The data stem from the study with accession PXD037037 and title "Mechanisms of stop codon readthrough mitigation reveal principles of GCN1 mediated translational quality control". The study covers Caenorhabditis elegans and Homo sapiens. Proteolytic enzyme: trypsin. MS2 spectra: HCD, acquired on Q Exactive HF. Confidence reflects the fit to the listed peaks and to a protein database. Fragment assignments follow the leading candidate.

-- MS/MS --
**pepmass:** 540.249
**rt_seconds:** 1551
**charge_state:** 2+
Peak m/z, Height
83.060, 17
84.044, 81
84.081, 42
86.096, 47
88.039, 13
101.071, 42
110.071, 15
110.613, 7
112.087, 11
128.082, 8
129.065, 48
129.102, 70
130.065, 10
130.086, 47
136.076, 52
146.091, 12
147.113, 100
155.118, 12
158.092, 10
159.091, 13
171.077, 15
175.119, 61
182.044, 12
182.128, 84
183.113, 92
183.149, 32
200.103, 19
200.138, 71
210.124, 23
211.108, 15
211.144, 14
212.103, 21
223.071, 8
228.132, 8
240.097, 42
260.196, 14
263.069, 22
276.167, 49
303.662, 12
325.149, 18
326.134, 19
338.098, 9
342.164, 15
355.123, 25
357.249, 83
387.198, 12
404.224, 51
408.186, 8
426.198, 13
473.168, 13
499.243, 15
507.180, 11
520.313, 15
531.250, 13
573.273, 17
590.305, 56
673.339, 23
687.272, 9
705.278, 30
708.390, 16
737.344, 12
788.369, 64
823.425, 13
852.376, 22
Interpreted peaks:
m/z 175.119: y_1 +R
m/z 276.167: y_2 +T
m/z 404.224: y_3 +Q
m/z 590.305: y_4 +W
m/z 737.344: y_5 +M(+15.99)
m/z 852.376: y_6 +D
m/z 228.132: b_2 +QV
m/z 158.092: y_1-NH3
m/z 387.198: y_3-NH3
m/z 573.273: y_4-NH3
m/z 673.339: y_5-CH4SO
m/z 788.369: y_6-CH4SO
m/z 210.124: b_2-H2O
m/z 211.108: b_2-NH3
m/z 325.149: b_3-H2O
m/z 326.134: b_3-NH3
m/z 426.198: b_4-CH4SO
m/z 473.168: b_4-NH3
m/z 101.071: a_1
m/z 200.138: a_2
m/z 531.250: p-H2O^2
m/z 84.044: Q-NH3 immonium
m/z 88.039: D immonium
m/z 112.087: R-NH3 immonium
m/z 159.091: W immonium
Best candidate: QVDM(+15.99)WQTR - secure, 99%
Elemental formula: C45H70N14O15S; Cleavages seen: 6 of 7; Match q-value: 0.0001; Source protein: Transmembrane protein 65 (TMEM65, Q6PI78); Location: 195-202; Residues the ladder does not order: Q1-V2
Looks chimeric with: QQDSTYPIK, charge 2, m/z 540.27; its peaks: y_1 147.113, y_2 260.196, y_3 357.249, y_4 520.313, y_6 708.390, y_7 823.425